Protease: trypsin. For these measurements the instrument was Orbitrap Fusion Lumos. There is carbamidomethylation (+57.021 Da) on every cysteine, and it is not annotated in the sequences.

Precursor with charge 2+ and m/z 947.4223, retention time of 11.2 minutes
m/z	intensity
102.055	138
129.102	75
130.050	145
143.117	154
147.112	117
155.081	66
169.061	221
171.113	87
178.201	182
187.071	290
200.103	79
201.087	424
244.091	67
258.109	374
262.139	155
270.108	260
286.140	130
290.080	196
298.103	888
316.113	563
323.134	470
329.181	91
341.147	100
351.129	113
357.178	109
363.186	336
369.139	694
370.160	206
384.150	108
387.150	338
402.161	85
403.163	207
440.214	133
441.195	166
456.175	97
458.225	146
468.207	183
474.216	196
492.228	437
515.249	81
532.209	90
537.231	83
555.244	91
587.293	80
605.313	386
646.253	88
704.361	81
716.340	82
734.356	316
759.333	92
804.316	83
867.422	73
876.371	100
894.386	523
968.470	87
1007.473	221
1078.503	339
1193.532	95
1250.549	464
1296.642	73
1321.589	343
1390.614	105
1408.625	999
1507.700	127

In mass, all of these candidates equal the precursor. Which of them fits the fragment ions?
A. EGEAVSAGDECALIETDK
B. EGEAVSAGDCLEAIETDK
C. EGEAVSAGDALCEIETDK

Choose C, EGEAVSAGDALCEIETDK.

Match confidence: 99%
Ions assigned:
m/z 147.112: y_1
m/z 262.139: y_2
m/z 363.186: y_3
m/z 492.228: y_4
m/z 605.313: y_5
m/z 734.356: y_6
m/z 894.386: y_7
m/z 1007.473: y_8
m/z 1078.503: y_9
m/z 1193.532: y_10
m/z 1250.549: y_11
m/z 1321.589: y_12
m/z 1408.625: y_13
m/z 1507.700: y_14
m/z 187.071: b_2
m/z 316.113: b_3
m/z 387.150: b_4
m/z 129.102: y_1-H2O
m/z 474.216: y_4-H2O
m/z 716.340: y_6-H2O
m/z 876.371: y_7-H2O
m/z 1390.614: y_13-H2O
m/z 169.061: b_2-H2O
m/z 298.103: b_3-H2O
m/z 369.139: b_4-H2O
m/z 468.207: b_5-H2O
m/z 555.244: b_6-H2O
m/z 102.055: a_1
m/z 143.117: internal-AV-CO
m/z 171.113: internal-AV
m/z 201.087: internal-EA
m/z 244.091: internal-AGD
m/z 258.109: internal-GEA
m/z 290.080: internal-CE
m/z 329.181: internal-AVSA
m/z 357.178: internal-GEAV
m/z 403.163: internal-LCE
m/z 532.209: internal-CEIE